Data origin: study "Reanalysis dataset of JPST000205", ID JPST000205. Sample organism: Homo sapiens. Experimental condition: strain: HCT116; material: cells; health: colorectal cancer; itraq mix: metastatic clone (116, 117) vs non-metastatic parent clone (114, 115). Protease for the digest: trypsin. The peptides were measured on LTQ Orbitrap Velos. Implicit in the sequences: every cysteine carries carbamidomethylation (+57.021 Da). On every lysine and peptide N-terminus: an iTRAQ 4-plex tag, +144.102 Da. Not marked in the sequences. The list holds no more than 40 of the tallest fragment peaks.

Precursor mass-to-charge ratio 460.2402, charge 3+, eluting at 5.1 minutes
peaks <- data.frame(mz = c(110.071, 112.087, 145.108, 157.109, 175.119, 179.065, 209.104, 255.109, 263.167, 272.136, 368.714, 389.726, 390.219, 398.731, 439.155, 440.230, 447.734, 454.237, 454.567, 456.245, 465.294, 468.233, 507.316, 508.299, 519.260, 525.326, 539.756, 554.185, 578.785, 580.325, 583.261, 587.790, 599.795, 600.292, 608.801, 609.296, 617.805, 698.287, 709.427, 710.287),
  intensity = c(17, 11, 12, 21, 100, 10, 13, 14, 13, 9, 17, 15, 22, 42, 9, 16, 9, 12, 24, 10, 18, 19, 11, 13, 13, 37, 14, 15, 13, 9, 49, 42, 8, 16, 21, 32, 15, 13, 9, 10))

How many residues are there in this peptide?
10 residues long.

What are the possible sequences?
{"HADDDRPPRR": "99%"}

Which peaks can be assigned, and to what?
immonium H = 110.071, immonium R-NH3 = 112.087, tag ion = 145.108, y1-H2O = 157.109, y1 = 175.119, y4++ = 263.167, int(DR) = 272.136, y6-H2O++ = 389.726, y6-NH3++ = 390.219, y6++ = 398.731, y7-NH3++ = 447.734, precursor-H2O+++ = 454.237, precursor-NH3+++ = 454.567, y7++ = 456.245, b3 = 468.233, y4-H2O = 507.316, y4-NH3 = 508.299, y4 = 525.326, b4 = 583.261, b5 = 698.287